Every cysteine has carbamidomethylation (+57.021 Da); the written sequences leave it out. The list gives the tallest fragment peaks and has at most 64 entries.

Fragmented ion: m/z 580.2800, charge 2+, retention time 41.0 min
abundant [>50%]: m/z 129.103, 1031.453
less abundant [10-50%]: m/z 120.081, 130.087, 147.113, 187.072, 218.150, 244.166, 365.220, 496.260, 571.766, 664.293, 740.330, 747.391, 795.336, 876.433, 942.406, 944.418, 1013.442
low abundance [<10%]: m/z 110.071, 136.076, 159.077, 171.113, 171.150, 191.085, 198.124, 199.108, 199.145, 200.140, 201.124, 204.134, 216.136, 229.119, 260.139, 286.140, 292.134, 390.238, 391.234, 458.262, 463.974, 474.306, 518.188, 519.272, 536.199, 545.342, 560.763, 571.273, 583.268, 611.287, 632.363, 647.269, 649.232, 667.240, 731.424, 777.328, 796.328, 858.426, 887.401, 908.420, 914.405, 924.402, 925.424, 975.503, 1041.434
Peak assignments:
147.11  y1
218.15  y2
365.22  y3
496.26  y4
611.29  y5
740.33  y6
887.40  y7
944.42  y8
1031.45  y9
216.14  b2
664.29  b6
795.34  b7
942.41  b8
1013.44  b9
129.10  y1-H2O
130.09  y1-NH3
200.14  y2-H2O
201.12  y2-NH3
198.12  b2-H2O
199.11  b2-NH3
647.27  b6-NH3
777.33  b7-H2O
924.40  b8-H2O
914.41  a8
571.27  precursor-H2O++
571.77  precursor-NH3++
120.08  immonium F
Sequence: KSGFEDMFAK
Chance of being right: 99%
Close rivals: n/a
Mods: none
Monoisotopic mass: 1158.5379 Da
Error: +6.5 ppm
Intensity explained: 67%
Cleavages seen: 9 of 9
Protein match: E3 SUMO-protein ligase RanBP2 (RANBP2, P49792)
Residues: 1533-1542
Organism: Homo sapiens
Observed mass: 1158.545 Da
Order taken from the database: none

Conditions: In terms of species, the sample is from Homo sapiens. Fragment ions were generated by HCD.